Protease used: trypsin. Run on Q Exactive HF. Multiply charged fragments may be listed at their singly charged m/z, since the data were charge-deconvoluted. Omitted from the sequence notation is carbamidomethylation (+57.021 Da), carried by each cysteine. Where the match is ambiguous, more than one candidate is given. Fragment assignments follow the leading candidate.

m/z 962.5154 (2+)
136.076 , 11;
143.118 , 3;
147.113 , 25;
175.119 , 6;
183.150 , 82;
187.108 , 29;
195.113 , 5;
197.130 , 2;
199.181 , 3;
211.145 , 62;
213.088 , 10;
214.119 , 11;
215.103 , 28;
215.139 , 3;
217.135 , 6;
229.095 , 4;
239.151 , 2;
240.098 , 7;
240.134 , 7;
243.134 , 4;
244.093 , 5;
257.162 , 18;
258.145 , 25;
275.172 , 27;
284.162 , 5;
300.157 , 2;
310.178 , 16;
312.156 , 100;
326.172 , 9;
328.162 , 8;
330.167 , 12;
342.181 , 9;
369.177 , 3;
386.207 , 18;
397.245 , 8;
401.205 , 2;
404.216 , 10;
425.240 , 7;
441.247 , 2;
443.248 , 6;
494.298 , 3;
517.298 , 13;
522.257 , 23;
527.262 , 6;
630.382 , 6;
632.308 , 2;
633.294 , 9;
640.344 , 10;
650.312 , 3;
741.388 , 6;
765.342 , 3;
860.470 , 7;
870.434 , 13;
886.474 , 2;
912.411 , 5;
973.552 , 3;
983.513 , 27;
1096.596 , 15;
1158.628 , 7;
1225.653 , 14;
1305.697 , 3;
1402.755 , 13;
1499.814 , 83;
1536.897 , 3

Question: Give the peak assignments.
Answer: {"147.113": "y1", "275.172": "y2", "404.216": "y3", "517.298": "y4", "630.382": "y5", "860.470": "y7", "973.552": "y8", "1158.628": "y10", "1305.697": "y11", "1402.755": "y12", "1499.814": "y13", "215.103": "b2", "312.156": "b3", "425.240": "b4", "257.162": "y2-H2O", "258.145": "y2-NH3", "386.207": "y3-H2O", "187.108": "a2", "284.162": "a3", "397.245": "a4", "183.150": "int. PL-CO", "195.113": "int. PP", "197.130": "int. VP", "211.145": "int. PL", "215.139": "int. LT", "243.134": "int. EI", "342.181": "int. PPF", "527.262": "int. PPFGQ", "640.344": "int. PPFGQL"}

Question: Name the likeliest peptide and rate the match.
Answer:
#1 DVPLPPFGQLTEIIEQK 90%